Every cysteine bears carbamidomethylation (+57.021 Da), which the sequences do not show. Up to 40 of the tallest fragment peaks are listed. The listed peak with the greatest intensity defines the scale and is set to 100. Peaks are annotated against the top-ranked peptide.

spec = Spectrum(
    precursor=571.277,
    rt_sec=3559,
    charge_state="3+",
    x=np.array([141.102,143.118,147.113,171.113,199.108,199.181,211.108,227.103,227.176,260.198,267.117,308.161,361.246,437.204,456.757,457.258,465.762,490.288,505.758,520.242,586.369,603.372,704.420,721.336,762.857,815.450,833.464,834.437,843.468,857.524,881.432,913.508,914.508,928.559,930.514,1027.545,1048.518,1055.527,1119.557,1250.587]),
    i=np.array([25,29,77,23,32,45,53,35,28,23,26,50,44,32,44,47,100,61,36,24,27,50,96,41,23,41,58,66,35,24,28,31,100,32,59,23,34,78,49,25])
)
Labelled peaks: 147.113 = y(1); 721.336 = y(6); 1048.518 = y(9); 1119.557 = y(10); 1250.587 = y(11); 171.113 = b(2); 762.857 = y(13)-NH3++; 143.118 = a(2)
Best match: VAQYMADVLEDSKDK, probability 0.99
Modifications: none | Explained intensity: 17% | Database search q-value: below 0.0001 | From protein: V-type proton ATPase subunit C 1 (ATP6V1C1, P21283) | Position in protein: 72-86

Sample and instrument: This sample is of Homo sapiens origin. Sample details: material: retinal pigment epithelium, organelle-enriched fraction; clinical group: no AMD (Minnesota Grading System stage 1). Protease used: trypsin. The data come from Orbitrap Fusion Lumos.